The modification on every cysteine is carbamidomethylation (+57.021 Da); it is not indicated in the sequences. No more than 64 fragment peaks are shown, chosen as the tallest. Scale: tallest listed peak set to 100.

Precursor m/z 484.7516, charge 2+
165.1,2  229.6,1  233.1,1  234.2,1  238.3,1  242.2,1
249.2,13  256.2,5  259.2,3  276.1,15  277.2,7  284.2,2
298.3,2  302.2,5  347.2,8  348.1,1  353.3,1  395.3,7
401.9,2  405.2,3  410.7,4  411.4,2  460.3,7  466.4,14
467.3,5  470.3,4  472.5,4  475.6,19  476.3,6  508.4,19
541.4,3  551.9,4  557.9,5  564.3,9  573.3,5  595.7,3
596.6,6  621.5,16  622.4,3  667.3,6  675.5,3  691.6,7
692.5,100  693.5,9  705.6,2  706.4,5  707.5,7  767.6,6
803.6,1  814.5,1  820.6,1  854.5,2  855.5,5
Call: LYQFDFK[Label:13C(6)15N(2)]
Reliability: near certain
Formula: C42[13C]6H65N7[15N]2O12 | Precursor mass error: -0.8 ppm | Explained intensity: 51% | Backbone bonds with an ion: 4 of 6 | From protein: 2-succinyl-5-enolpyruvyl-6-hydroxy-3-cyclohexene-1-carboxylate synthase (menD, A6QFQ3) | Position in protein: 502-508 | Protein's organism: Staphylococcus aureus | Precursor neutral mass: 967.489 Da
Annotated peaks: y2 = 302.2, y4 = 564.3, y5 = 692.5, y5++ = 347.2, y6 = 855.5, b2 = 277.2, b3 = 405.2, b5 = 667.3, y5-NH3 = 675.5, b2-H2O = 259.2, a2 = 249.2, precursor-H2O++ = 475.6, y5 iso1 = 693.5

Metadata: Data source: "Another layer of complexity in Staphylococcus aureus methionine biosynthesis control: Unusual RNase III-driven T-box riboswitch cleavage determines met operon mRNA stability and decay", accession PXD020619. The biological source of the sample is Staphylococcus aureus subsp. aureus str. Newman. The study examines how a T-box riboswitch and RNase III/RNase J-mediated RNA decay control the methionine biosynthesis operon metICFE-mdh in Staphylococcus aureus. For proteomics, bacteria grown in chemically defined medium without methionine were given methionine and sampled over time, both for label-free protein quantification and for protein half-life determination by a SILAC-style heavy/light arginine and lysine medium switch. Experimental condition: strain: Newman; material: cells; medium: chemically defined medium without methionine; treatment: methionine addition after methionine deprivation; dose: 10 mM methionine. The digest was prepared with trypsin. Low-resolution MS/MS; allow 0.5 m/z on fragment masses.